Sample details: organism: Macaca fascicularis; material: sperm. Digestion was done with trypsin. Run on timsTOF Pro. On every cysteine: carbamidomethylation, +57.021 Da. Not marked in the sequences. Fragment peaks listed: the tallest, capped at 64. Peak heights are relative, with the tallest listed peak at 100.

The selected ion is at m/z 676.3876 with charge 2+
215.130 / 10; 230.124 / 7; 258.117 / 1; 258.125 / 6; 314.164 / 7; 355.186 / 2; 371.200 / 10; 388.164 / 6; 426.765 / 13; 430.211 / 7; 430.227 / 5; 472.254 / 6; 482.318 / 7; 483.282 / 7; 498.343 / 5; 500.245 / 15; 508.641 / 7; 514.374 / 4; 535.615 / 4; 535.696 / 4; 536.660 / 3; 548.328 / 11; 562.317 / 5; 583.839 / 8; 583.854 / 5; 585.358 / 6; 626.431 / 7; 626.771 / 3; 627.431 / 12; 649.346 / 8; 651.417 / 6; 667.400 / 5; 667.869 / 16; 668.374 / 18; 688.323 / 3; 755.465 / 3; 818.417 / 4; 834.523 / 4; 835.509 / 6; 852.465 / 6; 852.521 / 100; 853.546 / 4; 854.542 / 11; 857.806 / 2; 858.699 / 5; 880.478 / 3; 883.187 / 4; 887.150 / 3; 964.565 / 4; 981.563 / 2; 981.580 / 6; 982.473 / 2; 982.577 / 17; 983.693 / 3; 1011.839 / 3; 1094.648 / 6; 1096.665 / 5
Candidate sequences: {"WALEPEKPLLR": 0.99}
Monoisotopic mass: 1350.7660 Da; Share of listed intensity explained: 50%; Precursor neutral mass: 1350.761 Da; Residues whose order the peaks leave open: W1-A2, P8-R11
Marked peaks: 230.124 is a2 | 258.125 is b2 | 371.200 is b3 | 426.765 is y7++ | 472.254 is a4 | 498.343 is y4 | 500.245 is b4 | 626.431 is y5 | 667.869 is precursor-NH3++ | 668.374 is precursor-NH3++ iso1 | 755.465 is y6 | 834.523 is y7-H2O | 835.509 is y7-NH3 | 852.521 is y7 | 981.580 is y8 | 1094.648 is y9